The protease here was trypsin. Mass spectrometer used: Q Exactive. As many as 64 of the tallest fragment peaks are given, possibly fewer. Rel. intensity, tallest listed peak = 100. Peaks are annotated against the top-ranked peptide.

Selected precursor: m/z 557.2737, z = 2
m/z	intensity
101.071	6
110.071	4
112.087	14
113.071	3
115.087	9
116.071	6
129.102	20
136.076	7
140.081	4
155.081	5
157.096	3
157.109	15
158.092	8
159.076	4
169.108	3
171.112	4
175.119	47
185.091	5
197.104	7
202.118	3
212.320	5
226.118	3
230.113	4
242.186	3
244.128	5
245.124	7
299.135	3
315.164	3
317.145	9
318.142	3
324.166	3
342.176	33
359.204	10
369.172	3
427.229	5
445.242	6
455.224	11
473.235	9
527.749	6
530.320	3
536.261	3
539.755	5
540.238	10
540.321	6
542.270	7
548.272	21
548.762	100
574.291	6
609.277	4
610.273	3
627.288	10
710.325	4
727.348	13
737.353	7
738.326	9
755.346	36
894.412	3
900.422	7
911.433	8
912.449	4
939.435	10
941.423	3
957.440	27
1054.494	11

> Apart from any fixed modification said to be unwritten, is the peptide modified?
No, none to report.

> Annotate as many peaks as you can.
Q immonium = 101.071 | R-17 immonium = 112.087 | Y immonium = 136.076 | int. PS-28 = 157.096 | y1-18 = 157.109 | y1-17 = 158.092 | y1 = 175.119 | int. PS = 185.091 | b2-17 = 197.104 | int. QP = 226.118 | y2-17 = 245.124 | y3-17 = 342.176 | y3 = 359.204 | b6-18^2+ = 369.172 | precursor-18^2+ = 548.272 | precursor-17^2+ = 548.762 | y5 = 574.291 | b5-18 = 609.277 | b5 = 627.288 | a6 = 727.348 | y6 = 737.353 | b6-17 = 738.326 | b6 = 755.346 | y7 = 900.422 | a8 = 911.433 | b8 = 939.435 | y8 = 957.440

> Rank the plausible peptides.
RGYYSQPSR, almost certain, 99%

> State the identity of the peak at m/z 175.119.
The ion y1 gives the peak at m/z 175.119; it corresponds to the last residue (R), charge 1+.

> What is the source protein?
Tight junction protein 2 (Tjp2, Q9Z0U1), residues 1153 to 1161.

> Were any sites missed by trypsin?
The missed-cleavage count is 1, with no cut after R1.